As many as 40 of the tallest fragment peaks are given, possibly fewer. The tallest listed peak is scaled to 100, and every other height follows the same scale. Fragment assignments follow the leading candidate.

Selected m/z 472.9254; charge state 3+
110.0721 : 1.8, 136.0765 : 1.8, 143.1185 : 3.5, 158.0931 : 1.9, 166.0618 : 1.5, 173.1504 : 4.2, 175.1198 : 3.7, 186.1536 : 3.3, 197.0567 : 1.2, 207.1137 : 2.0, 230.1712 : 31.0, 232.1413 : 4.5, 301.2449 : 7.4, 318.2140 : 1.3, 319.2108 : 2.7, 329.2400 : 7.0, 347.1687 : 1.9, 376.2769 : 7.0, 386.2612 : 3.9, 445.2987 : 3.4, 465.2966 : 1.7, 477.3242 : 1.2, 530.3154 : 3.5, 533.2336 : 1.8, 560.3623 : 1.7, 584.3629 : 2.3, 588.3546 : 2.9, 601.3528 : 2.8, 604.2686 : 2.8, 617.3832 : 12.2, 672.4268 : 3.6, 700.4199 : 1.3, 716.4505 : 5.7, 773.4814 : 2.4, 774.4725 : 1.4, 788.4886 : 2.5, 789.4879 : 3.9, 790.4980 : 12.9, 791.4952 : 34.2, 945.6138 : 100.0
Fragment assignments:
175.1198,y1 +R
232.1413,y2 +G
347.1687,y3 +D
533.2336,y5 +AD
604.2686,y6 +A
530.3154,b3 +K(tmt)GD
601.3528,b4 +A
700.4199,b5 +V
158.0931,y1-NH3
672.4268,a5
230.1712,cleaved tag
Peptide call: K(tmt)GDAVLAADDGR (more likely than not, 75%); or (tmt)-KGDAVLAADDGR (less likely, 15%)
The site of the modification is ambiguous.

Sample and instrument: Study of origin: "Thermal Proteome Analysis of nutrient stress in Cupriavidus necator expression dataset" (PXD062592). Sampled organism(s): Cupriavidus necator H16. The sample: strain: H16; material: cells. The proteins were cleaved with trypsin. What were the spectra measured on? Q Exactive. Fragment m/z values are singly charged equivalents where a charge could be assigned, and as recorded otherwise.